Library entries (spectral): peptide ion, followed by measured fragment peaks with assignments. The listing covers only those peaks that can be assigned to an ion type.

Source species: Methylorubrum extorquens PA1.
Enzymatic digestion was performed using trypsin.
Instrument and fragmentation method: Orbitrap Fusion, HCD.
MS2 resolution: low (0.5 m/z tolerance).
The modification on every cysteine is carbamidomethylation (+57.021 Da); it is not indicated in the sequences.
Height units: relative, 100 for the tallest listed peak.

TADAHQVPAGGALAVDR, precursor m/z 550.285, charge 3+
145.16 (19) a2+,
157.08 (23) y1-H2O+,
173.16 (19) b2+,
175.19 (42) y1+,
389.32 (51) y3+,
460.15 (100) y4+,
461.21 (41) y4+ iso1,
463.78 (57) y10++,
494.28 (24) b11-H2O++,
503.43 (67) b11++,
538.97 (29) b12++,
573.33 (74) y5+,
624.27 (59) b6+,
701.35 (33) y7+,
723.21 (96) b7+,
758.40 (72) y8+,
759.40 (34) y8+ iso1,
829.45 (43) y9+,
830.34 (17) y9+ iso1,
926.74 (51) y10+,
1005.44 (21) b11+,
1076.62 (29) b12+
Conf.: 99%

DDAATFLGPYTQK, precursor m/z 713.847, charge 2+
203.16 (8) a2+,
230.99 (32) b2+,
257.15 (5) y2-H2O+,
258.19 (10) y2-NH3+,
274.04 (6) a3+,
275.20 (10) y2+,
302.04 (53) b3+,
355.24 (4) b4-H2O+,
373.06 (25) b4+,
376.21 (16) y3+,
456.11 (18) b5-H2O+,
474.09 (7) b5+,
554.40 (10) y10-H2O++,
603.23 (16) b6-H2O+,
604.22 (4) b6-H2O+ iso1,
621.36 (5) b6+,
636.33 (40) y5+,
693.35 (100) y6+,
694.38 (20) y6+ iso1,
734.25 (12) b7+,
773.41 (4) b8-H2O+,
806.41 (47) y7+,
807.46 (20) y7+ iso1,
953.62 (21) y8+,
1054.66 (30) y9+,
1125.71 (6) y10+
Conf.: 99%

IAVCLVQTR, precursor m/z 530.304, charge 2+
175.17 (25) y1+,
185.14 (63) b2+,
276.09 (8) y2+,
438.28 (21) y7++,
444.42 (14) b4+,
486.37 (9) y4-NH3+,
503.38 (47) y4+,
599.36 (8) y5-NH3+,
616.47 (100) y5+,
617.34 (19) y5+ iso1,
638.31 (7) b6-H2O+,
758.41 (7) y6-H2O+,
776.47 (67) y6+,
777.58 (10) y6+ iso1,
875.57 (42) y7+,
946.52 (27) y8+
Conf.: 99%

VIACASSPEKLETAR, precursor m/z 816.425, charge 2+
213.14 (23) b2+,
284.15 (14) b3+,
347.28 (9) y3+,
513.19 (8) b10-H2O++,
515.15 (9) b5+,
674.96 (27) y12++,
710.46 (100) y13++,
766.98 (20) y14++,
943.57 (48) y8+,
944.52 (19) y8+ iso1,
1012.55 (9) y9-H2O+,
1030.63 (27) y9+,
1031.55 (14) y9+ iso1,
1117.65 (43) y10+,
1118.65 (20) y10+ iso1,
1188.64 (21) y11+,
1348.79 (22) y12+
Conf.: 99%